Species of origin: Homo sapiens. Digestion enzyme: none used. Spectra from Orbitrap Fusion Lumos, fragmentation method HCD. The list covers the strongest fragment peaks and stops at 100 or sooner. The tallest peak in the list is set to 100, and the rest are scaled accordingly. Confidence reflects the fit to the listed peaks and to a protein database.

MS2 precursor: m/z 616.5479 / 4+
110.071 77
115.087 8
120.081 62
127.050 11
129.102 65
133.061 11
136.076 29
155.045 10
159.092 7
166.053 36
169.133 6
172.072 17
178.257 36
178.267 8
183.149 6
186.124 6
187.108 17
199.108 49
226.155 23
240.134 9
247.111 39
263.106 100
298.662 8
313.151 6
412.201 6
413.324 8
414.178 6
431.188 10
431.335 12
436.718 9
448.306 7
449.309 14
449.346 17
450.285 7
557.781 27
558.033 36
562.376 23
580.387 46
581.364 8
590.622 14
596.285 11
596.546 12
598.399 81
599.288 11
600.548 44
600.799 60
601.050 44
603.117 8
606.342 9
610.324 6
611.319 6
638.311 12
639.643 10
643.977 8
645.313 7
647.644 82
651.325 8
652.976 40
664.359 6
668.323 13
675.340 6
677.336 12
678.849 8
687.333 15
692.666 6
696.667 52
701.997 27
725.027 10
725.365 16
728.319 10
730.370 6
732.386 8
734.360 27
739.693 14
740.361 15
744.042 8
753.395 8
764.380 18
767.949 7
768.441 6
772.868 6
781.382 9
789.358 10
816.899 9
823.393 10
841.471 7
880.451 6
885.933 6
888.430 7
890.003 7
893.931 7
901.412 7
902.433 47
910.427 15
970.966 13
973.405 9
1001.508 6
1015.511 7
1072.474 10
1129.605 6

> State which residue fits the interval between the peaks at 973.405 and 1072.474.
The separation is 99.069, consistent with valine (V) at residue mass 99.068.

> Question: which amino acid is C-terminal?
That is methionine (M).

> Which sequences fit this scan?
  GNPKSDEMNVKVLDFEHFLPM[+15.9949], probability 99%

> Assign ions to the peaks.
* 110.071 = Imm-H
* 120.081 = Imm-F
* 155.045 = b2-NH3+
* 166.053 = y1+
* 172.072 = b2+
* 199.108 = y2-CH4SO+
* 263.106 = y2+
* 414.178 = int(FEH)
* 600.548 = precursor-CH4SO++++
* 600.799 = precursor-CH4SO++++ isotope
* 601.050 = precursor-CH4SO++++ 2nd isotope
* 647.644 = b17+++
* 696.667 = b18+++
* 725.365 = y6-CH4SO+
* 728.319 = b7+
* 734.360 = b19+++
* 764.380 = b14++
* 789.358 = y6+
* 902.433 = b16++
* 970.966 = b17++
* 973.405 = b9+
* 1072.474 = b10+

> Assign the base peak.
The signal at m/z 263.106 is annotated y2+: the last 2 residues (PM), charge 1+.

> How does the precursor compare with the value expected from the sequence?
Since the calculated m/z is 616.5475, the error works out to +0.6 ppm.